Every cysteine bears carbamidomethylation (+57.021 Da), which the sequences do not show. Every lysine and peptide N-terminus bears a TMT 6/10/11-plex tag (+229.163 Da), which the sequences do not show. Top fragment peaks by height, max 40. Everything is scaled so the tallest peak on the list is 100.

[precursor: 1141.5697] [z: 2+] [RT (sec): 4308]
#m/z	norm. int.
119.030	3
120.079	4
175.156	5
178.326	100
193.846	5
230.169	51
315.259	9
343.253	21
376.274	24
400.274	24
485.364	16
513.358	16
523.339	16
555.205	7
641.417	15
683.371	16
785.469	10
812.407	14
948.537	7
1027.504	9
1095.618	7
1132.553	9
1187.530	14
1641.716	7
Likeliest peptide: LGIQGSYFCSQECFK, 0.99
Molecular formula: C96[13C]8H158N22[15N]2O29S2
Calculated mass: 2281.1277 Da
Share of listed intensity explained: 69%
Bond coverage: 12 of 14
Neutral mass: 2281.125 Da
Order not fixed by the main ion series: G5-S6, S10-Q11
Identified fragments: 230.169 is cleaved tag | 376.274 is y1 | 400.274 is b2 | 343.253 is b1 | 485.364 is a3 | 513.358 is b3 | 523.339 is y2 | 683.371 is y3 | 641.417 is b4 | 1187.530 is y7 | 812.407 is y4 | 785.469 is b6 | 315.259 is a1 | 1027.504 is y6 | 1132.553 is precursor-H2O++ | 948.537 is b7 | 1641.716 is y11 | 120.079 is immonium F

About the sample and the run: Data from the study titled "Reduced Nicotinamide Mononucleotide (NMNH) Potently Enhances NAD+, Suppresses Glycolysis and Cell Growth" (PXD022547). The analysed material came from Homo sapiens. The sample: material: cultured cells. The proteins had been digested by trypsin. Instrument used: Orbitrap Fusion Lumos. Fragmentation used: HCD.